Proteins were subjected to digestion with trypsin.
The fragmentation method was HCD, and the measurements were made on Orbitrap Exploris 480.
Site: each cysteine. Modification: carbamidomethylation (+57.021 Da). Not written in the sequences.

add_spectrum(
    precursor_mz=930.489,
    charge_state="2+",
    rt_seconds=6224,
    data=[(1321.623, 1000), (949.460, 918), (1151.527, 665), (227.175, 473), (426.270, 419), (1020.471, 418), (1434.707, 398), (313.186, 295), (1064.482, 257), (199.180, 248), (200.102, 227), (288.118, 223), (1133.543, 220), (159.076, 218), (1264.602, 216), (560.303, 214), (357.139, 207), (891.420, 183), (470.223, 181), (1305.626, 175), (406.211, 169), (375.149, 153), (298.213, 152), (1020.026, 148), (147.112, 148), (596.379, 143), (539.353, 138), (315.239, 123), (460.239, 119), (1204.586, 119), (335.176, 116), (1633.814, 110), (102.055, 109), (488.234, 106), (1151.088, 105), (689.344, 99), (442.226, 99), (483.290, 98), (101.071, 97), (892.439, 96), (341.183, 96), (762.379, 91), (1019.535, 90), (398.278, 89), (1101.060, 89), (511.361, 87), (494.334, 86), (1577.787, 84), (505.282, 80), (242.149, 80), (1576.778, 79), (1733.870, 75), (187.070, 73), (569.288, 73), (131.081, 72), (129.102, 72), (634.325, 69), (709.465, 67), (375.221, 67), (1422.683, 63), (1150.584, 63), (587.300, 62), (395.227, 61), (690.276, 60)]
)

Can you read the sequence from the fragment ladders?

The precursor at m/z 930.489, charge 2+, has a neutral mass of 1858.963 Da.

The y ladder begins at 19.018 (water plus a proton) and is read from the C-terminus:
y1 147.112: +128.094 = K
y3 375.221: +228.109 = a gap that fits D + L/I, or E + V, or M + P (order open)
y5 560.303: +185.082 = a gap that fits A + N, or G + Q (order open)
y6 689.344: +129.041 = E
y8 949.460: +260.116 = a gap that fits L/I + M(+15.99), or P + Y (order open)
y9 1064.482: +115.022 = D
y10 1151.527: +87.045 = S
y11 1264.602: +113.075 = L/I
y12 1321.623: +57.021 = G
y13 1434.707: +113.084 = L/I
y15 1633.814: +199.107 = a gap that fits A + Q (order open)
MH+ minus the last y ion: 226.16 = maybe L/I + L/I

b fragments, read from the N-terminus, starting with one proton (1.007):
b2 227.175: +226.168 = maybe L/I + L/I
b3 298.213: +71.038 = A
b4 426.270: +128.057 = Q
b5 539.353: +113.083 = L/I
b6 596.379: +57.026 = G
b7 709.465: +113.086 = L/I

These singly charged ions give only part of the sequence: [226.168]AQLGLSD[260.116]E[185.082][228.109]K. Each L may be isoleucine.

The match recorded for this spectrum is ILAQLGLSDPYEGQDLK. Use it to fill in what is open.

Gap 226.168 -> IL (226.168)
Gap 260.116 -> PY (260.116)
Gap 185.082 -> GQ (185.080)
Gap 228.109 -> DL (228.111)
Peptide mass: 1858.968 Da (calculated).

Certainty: 0.99
Fragment assignments:
ion	m/z
y1	147.112
y3	375.221
y5	560.303
y6	689.344
y8	949.460
y9	1064.482
y10	1151.527
y11	1264.602
y12	1321.623
y13	1434.707
y15	1633.814
b2	227.175
b3	298.213
b4	426.270
b5	539.353
b6	596.379
b7	709.465
y1-H2O	129.102
a2	199.180
a4	398.278
a5	511.361
int EG	187.070
int AQ	200.102
int QL	242.149
int LAQ	313.186
int PYEGQD	690.276
Q immonium	101.071
E immonium	102.055
Further peaks fit a co-eluting peptide: TGESIVYPAHGVGTITAIEEQEVAGMK [z=3] - b2 159.076, b3 288.118, y3 335.176, b4 375.149, y4 406.211, b5 488.234, y5 505.282, b6 587.300, y6 634.325, y7 762.379, y8 891.420, y9 1020.471, y10 1133.543, y11 1204.586, y12 1305.626, y15 1576.778